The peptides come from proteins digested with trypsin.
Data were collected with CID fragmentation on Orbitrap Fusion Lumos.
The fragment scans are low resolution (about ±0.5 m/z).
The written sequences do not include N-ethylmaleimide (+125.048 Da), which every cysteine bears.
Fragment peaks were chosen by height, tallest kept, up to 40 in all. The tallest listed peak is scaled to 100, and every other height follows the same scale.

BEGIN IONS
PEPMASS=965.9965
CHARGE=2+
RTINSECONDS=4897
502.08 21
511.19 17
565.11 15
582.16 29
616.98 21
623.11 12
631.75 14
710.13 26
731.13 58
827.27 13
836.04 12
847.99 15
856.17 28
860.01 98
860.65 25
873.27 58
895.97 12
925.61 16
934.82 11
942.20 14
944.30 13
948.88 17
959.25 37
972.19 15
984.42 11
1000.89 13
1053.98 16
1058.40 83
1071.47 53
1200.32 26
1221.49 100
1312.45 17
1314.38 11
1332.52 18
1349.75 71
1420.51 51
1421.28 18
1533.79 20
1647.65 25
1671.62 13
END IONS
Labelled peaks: y4 502.08 | y5 616.98 | y6 731.13 | y7 860.01 | y8 959.25 | y9 1058.40 | y10 1221.49 | y11 1349.75 | y12 1420.51 | y13 1533.79 | y14 1647.65 | b5 511.19 | b6 582.16 | b7 710.13 | b8 873.27 | b9 972.19 | b10 1071.47 | b11 1200.32 | b12 1314.38 | b15 1671.62 | y8-NH3 942.20 | y11-NH3 1332.52 | b6-NH3 565.11 | b8-NH3 856.17 | a9 944.30
Sequences that fit: {"SPVNLAQYVVENDNQIK": "confident"}
Calculated mass: 1929.9796 Da | Precursor mass error: -0.6 ppm | Cleavages seen: 12 of 16 | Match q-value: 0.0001 | Measured neutral mass: 1929.978 Da